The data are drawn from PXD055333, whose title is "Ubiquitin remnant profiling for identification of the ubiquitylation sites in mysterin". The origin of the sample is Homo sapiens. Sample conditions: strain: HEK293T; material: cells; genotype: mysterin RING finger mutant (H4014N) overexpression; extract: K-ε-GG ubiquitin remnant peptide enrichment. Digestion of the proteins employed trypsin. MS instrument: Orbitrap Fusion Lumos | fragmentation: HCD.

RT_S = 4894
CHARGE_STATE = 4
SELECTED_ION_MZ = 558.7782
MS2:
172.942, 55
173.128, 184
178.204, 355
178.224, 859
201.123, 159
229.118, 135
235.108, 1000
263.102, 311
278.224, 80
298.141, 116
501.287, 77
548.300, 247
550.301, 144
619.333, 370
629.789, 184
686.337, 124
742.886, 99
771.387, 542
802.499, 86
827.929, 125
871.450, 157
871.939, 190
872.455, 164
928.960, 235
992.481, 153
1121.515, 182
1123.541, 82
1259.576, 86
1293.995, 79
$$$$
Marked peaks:
  173.13 internal SL-28
  201.12 internal SL
  229.12 internal ID
  235.11 a2
  263.10 b2
  548.30 y3
  619.33 y4
  629.79 y9(2+)
  686.34 y10(2+)
  742.89 y11(2+)
  771.39 y12(2+)
  827.93 y13(2+)
  871.45 y14(2+)
  928.96 y15(2+)
  992.48 y7
  1121.52 y8
Sequence: DFIDSLGLLHEQNMAK(gg)MR, very high
Error: +0.4 ppm
Intensity explained: 64%
Bonds covered: 12 of 17
Protein match: Eukaryotic translation initiation factor 3 subunit M (EIF3M, Q7L2H7)
Taxon: Homo sapiens
Order taken from the database: D1-F2, Q12-M14, K16-R18